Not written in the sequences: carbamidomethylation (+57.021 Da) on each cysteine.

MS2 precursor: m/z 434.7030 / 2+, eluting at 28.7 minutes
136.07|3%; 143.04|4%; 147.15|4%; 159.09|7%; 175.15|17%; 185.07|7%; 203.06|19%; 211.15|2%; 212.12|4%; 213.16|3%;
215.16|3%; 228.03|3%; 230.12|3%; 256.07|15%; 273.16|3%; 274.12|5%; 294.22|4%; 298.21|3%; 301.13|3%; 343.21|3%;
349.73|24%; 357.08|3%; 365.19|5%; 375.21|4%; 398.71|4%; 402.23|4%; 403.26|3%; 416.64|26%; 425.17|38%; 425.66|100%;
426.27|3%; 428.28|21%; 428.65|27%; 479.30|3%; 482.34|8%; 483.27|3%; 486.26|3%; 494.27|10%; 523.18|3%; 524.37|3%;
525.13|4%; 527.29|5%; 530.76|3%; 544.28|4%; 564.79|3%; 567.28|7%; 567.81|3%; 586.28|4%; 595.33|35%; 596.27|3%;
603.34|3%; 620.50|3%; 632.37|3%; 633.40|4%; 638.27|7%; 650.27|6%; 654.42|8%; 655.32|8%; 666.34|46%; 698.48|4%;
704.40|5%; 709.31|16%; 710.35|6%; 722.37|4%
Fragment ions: 147.15 y1+; 294.22 y2+; 365.19 y3+; 494.27 y4+; 595.33 y5+; 666.34 y6+; 203.06 b2+; 274.12 b3+; 375.21 b4+; 722.37 b7+; 185.07 b2-H2O+; 256.07 b3-H2O+; 486.26 b5-H2O+; 175.15 a2+; 425.66 parent-H2O++; 596.27 y5+ iso1
Potential peptides:
  DSATEAFK: confident, 99%
Calculated mass: 867.3974 Da; Matched intensity: 47%; Backbone bonds with an ion: 6 of 7; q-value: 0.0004; From protein: Uncharacterized protein (AB1Y20_005325, A0AB34J5M3); Residues: 797-804; Taxon: Prymnesium parvum; Measured neutral mass: 867.391 Da; Residues the ladder does not order: D1-S2

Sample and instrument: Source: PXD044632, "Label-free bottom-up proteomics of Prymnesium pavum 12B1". Species: Prymnesium parvum. Experimental condition: strain: 12B1; material: lyophilized cell pellet; extract: tryptic peptides (urea/SDS lysate). The sample was digested using trypsin. MS/MS on Orbitrap Fusion, fragmentation by CID. Fragment tolerance: 0.5 m/z.